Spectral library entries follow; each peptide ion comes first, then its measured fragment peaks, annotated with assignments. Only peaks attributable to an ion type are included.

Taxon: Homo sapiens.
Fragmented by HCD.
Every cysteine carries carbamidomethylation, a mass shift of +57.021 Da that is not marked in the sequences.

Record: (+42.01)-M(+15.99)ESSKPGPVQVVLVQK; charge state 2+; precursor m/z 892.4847
[129.103,457] = y1-H2O
[147.113,195] = y1
[190.054,458] = b1
[216.135,188] = int SK
[228.135,118] = int VQ
[257.161,173] = y2-H2O
[258.145,209] = y2-NH3
[275.172,237] = y2
[319.096,250] = b2
[374.240,251] = y3
[388.118,116] = b3-H2O
[406.129,144] = b3
[475.150,224] = b4-H2O
[487.324,205] = y4
[550.260,133] = b10(2+)
[578.330,103] = int PGPVQV
[586.394,113] = y5
[599.793,276] = b11(2+)
[646.408,122] = y12(2+)
[649.327,157] = b12(2+)
[860.486,536] = p-CH4SO(2+)
[883.966,116] = p-NH3(2+)
[1099.511,99] = b10
[1163.716,999] = y11
[1198.582,103] = b11
[1297.648,103] = b12
Confidence: 0.99